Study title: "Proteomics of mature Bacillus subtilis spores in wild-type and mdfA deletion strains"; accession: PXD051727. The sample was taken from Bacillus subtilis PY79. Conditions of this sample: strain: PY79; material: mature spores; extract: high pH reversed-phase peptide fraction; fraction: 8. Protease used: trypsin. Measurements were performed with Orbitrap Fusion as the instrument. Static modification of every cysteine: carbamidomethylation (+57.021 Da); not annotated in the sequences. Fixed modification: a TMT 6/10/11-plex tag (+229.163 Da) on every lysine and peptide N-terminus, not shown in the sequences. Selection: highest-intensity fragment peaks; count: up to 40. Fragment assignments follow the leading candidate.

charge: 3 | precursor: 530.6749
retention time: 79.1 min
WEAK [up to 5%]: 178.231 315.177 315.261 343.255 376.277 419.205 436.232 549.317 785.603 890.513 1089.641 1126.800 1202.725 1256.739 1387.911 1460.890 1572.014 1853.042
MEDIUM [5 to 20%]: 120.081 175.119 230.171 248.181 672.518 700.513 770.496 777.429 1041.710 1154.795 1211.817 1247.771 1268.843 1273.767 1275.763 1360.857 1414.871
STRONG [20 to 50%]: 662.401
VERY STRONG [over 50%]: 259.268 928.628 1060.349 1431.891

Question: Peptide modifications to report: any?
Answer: No, none.

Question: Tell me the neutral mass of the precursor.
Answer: Computed: 1589.003 Da. Method: (m/z − 1.00728) × 3.

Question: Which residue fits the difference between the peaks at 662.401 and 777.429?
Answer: The observed gap, 115.028, agrees with the residue mass of aspartate (D), 115.027.

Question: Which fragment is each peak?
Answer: y1+ at 175.119; y4+ at 436.232; y5+ at 549.317; y6+ at 662.401; y7+ at 777.429; y8+ at 890.513; y9+ at 1247.771; b1+ at 343.255; b2+ at 700.513; b4+ at 928.628; b5+ at 1041.710; b6+ at 1154.795; b7+ at 1211.817; b8+ at 1268.843; y4-NH3+ at 419.205; a1+ at 315.261; a2+ at 672.518; a3+ at 785.603; a6+ at 1126.800; F immonium at 120.081; whole tag at 230.171

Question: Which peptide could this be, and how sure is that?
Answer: LKIDLIGGFR
ID confidence: 99%

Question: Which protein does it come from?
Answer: Putative aminopeptidase YhfE (yhfE, O07603), residues 85 to 94.

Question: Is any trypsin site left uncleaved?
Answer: missed=1; after K2.

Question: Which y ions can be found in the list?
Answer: y1, y4, y5, y6, y7, y8 and y9.